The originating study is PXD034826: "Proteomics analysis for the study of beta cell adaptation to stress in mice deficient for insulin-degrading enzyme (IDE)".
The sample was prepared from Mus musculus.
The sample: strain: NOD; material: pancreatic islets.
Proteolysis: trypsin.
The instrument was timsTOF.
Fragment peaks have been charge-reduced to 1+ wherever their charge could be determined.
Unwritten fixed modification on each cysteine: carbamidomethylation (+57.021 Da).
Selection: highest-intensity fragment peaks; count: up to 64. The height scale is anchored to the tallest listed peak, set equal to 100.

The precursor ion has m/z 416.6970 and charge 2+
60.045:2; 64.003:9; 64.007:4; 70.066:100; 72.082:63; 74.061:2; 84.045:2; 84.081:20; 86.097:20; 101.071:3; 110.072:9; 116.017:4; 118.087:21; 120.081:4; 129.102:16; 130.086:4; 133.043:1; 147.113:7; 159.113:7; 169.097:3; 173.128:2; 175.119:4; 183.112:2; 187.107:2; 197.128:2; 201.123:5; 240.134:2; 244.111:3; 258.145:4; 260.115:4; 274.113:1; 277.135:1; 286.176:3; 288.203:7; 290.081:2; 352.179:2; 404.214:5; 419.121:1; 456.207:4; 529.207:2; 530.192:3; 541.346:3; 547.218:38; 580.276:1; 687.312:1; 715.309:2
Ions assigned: 118.09 is y1+, 286.18 is y3+, 258.15 is b2+, 547.22 is b4+, 274.11 is b4++, 715.31 is b6+, 240.13 is b2-H2O+, 529.21 is b4-H2O+, 530.19 is b4-NH3+, 687.31 is a6+, 169.10 is int(PA), 290.08 is int(EC), 419.12 is int(EEC), 70.07 is imm(P), 72.08 is imm(V), 84.05 is imm(E-H2O), 84.08 is imm(K-NH3), 133.04 is imm(C(cam))
Proposed peptides:
1) KEECPAV (weak)